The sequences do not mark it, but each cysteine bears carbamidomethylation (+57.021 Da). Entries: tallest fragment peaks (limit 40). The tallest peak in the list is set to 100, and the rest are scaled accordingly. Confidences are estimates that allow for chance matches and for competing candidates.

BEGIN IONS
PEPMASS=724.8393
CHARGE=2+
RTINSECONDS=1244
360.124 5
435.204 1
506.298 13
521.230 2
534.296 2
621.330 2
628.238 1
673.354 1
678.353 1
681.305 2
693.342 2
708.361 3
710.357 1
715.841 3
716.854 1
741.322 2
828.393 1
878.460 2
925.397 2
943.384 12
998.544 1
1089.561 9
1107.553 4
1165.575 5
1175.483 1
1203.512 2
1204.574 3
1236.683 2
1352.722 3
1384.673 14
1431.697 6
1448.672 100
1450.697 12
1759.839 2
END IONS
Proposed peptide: PM(ox)DPNGLSDPYVK
Posterior probability: 0.95
Other contenders: P(ox)MDPNGLSDPYVK, 0.05
The site of the modification is ambiguous.
Modified residues: oxidation on M2 | Chemical formula: C63H97N15O22S | Calculated monoisotopic mass: 1447.6653 Da | Cleavages seen: 8 of 12 | Order taken from the database: P1-M2, P4-N5, P10-Y11, V12-K13
Interpreted peaks for the leading candidate: 506.298 is y4, 621.330 is y5, 708.361 is y6, 878.460 is y8, 1089.561 is y10, 1204.574 is y11, 360.124 is b3, 628.238 is b6, 741.322 is b7, 943.384 is b9, 1203.512 is b11, 715.841 is precursor-H2O^2+, 1448.672 is precursor

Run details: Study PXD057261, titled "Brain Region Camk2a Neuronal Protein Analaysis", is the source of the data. Source species: Mus musculus. Camk2a+ excitatory neurons in mice were labelled in vivo with a cell-type-specific BONCAT tool (mutant PheRS expressed under Camk2a-Cre), brain regions were dissected, and labelled nascent proteins were enriched and analysed by LC-MS. These runs compare cortex from a BONCAT transgenic mouse with a wild-type background control to identify labelled neuronal proteins. Sample details: extract: BONCAT-labelled protein enrichment (DBCO beads). Cleavage enzyme: trypsin. MS/MS acquired on timsTOF Pro.